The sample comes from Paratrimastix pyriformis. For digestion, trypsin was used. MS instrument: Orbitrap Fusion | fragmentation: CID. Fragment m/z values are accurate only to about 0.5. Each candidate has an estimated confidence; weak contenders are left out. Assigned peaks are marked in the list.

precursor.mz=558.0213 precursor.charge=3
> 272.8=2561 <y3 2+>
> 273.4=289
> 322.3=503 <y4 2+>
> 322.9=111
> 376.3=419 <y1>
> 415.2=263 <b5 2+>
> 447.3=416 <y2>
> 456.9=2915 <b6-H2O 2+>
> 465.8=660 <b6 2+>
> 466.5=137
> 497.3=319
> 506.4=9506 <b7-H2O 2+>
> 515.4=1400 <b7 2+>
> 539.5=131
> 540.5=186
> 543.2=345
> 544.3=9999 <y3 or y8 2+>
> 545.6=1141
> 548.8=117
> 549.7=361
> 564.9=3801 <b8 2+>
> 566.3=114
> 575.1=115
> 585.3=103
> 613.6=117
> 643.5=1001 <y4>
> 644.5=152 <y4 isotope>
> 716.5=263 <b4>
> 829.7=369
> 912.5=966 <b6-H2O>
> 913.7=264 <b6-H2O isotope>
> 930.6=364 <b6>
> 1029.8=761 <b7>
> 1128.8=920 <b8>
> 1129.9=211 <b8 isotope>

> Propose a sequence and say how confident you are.
[TMT6plex]-LLEMITVVPAK[TMT6plex]
Confidence: very strong, 99%
Also possible: none found

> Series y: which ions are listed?
y1, y2, y3 and y4.

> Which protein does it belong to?
Atrazine chlorohydrolase (PAPYR_8867, A0ABQ8U9P2), residues 407 to 417.

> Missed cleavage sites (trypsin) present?
Count: 0.